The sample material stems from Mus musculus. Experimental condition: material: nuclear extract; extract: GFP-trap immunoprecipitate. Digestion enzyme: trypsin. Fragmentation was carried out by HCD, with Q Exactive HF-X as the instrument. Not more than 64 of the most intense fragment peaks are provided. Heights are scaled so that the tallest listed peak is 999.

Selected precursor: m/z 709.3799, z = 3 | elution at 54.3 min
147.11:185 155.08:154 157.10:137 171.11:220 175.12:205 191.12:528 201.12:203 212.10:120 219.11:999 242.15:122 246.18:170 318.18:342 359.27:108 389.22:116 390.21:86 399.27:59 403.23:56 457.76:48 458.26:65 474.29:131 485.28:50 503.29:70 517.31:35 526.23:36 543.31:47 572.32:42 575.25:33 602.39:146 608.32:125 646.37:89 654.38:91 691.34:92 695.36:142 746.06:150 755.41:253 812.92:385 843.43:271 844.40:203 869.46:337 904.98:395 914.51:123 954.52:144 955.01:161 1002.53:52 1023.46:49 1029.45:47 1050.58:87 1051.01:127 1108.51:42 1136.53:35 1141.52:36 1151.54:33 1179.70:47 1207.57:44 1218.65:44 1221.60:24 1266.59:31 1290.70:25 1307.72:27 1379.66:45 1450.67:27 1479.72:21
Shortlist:
* FAVALDSDQNNIHVKDIVK - very high
Modifications: none; Elemental formula: C94H152N26O30; Error: +0.5 ppm; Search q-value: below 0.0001; Protein's organism: Mus musculus; Stretches of unproven order: F1-A2, S7-D8, Q9-V14
Assignments: 147.11 -> y1+ | 246.18 -> y2+ | 359.27 -> y3+ | 474.29 -> y4+ | 602.39 -> y5+ | 654.38 -> y11++ | 755.41 -> y13++ | 812.92 -> y14++ | 869.46 -> y15++ | 904.98 -> y16++ | 954.52 -> y17++ | 219.11 -> b2+ | 318.18 -> b3+ | 389.22 -> b4+ | 191.12 -> a2+ | 171.11 -> int(AV) | 242.15 -> int(AVA)